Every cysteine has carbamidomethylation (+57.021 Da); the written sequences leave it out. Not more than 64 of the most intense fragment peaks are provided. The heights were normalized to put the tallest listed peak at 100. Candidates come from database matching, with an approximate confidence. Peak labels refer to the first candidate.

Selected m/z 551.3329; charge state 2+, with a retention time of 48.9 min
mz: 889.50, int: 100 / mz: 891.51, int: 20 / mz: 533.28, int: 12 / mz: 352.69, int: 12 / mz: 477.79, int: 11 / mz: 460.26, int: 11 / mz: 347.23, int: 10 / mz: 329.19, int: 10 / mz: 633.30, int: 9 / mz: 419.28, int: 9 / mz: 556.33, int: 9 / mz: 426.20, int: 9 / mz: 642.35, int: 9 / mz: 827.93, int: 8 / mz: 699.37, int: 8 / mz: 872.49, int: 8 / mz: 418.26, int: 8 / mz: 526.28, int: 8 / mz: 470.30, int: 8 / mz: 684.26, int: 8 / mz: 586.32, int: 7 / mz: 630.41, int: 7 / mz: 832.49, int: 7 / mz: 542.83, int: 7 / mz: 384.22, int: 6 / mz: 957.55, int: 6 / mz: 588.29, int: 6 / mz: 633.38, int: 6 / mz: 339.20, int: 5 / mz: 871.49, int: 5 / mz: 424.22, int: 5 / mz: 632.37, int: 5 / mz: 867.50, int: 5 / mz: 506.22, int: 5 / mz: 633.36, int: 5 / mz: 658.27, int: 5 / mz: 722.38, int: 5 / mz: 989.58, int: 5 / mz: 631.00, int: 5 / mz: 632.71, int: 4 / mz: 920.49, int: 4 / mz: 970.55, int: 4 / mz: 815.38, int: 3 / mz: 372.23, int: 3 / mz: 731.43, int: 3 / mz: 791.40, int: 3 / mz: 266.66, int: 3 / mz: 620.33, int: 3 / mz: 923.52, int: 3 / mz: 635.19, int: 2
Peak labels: 347.23 y3+, 418.26 y4+, 470.30 b5+, 632.37 y6+, 731.43 y7+, 832.49 y8+, 871.49 y9-H2O+, 889.50 y9+, 970.55 y10-H2O+
Sequence: LVGTVVDAVTK
Estimated confidence: confident
Modifications: none
Theoretical neutral mass: 1100.6441 Da
Cleavages seen: 6 of 10
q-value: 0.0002
Protein's organism: Flavobacterium johnsoniae
Order taken from the database: L1-V2, V6-D7, V9-K11

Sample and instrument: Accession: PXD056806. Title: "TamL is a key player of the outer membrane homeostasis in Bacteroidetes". Taxon: Flavobacterium johnsoniae. Recorded for this sample: medium: CYE medium. The digestion used trypsin. MS instrument: timsTOF Pro.